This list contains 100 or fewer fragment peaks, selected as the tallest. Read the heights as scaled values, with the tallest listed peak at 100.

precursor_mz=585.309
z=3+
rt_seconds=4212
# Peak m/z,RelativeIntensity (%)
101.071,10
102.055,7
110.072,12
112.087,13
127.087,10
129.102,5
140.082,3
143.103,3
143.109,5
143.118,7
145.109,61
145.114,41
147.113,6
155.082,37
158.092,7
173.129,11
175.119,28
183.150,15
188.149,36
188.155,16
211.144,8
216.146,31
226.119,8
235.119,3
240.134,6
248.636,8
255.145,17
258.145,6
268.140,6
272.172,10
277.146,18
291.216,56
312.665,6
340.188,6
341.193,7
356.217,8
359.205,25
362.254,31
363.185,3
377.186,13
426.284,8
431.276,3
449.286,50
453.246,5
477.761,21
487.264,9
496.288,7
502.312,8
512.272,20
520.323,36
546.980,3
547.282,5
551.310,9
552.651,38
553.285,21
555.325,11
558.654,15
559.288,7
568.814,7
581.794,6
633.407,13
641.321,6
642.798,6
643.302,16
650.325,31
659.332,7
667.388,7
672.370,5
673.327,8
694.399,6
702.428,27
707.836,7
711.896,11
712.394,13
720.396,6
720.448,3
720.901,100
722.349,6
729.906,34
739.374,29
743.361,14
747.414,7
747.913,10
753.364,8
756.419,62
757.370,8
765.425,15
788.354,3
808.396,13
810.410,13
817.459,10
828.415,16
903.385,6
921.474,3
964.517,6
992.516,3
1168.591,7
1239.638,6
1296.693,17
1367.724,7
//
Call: [iTRAQ4plex]-APLERQDS[Phospho]LASAK[iTRAQ4plex] [confident, 99%]
PTMs: an iTRAQ 4-plex tag on the N-terminus, phosphorylation on S8 and an iTRAQ 4-plex tag on K13 | Calculated mass: 1752.9015 Da | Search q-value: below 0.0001 | Organism: Mus musculus | Observed mass: 1752.905 Da | Stretches of unproven order: P2-L3, Q6-D7
Marked peaks: 291.22 y1 | 362.25 y2 | 449.29 y3 | 520.32 y4 | 633.41 y5 | 216.15 b1 | 426.28 b3 | 555.33 b4 | 356.22 b5^2 | 477.76 b7^2 | 431.28 y3-H2O | 502.31 y4-H2O | 702.43 y6-H3PO4 | 817.46 y7-H3PO4 | 551.31 y9-H3PO4^2 | 672.37 y11-H3PO4^2 | 720.90 y12-H3PO4^2 | 694.40 b5-NH3 | 512.27 b8-H3PO4^2 | 568.81 b9-H3PO4^2 | 188.15 a1 | 552.65 p-H3PO4^3 | 340.19 int PLE | 496.29 int PLER | 739.37 int PLERQD | 101.07 imm Q | 102.06 imm E | 112.09 imm R-NH3 | 145.11 cleaved tag

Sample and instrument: Organism(s): Mus musculus. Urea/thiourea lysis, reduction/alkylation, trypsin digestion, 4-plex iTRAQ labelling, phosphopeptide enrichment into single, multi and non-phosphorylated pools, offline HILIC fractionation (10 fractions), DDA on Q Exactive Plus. The sample: material: primary astrocytes; extract: singly phosphorylated peptides; fraction: 2. enzyme=trypsin.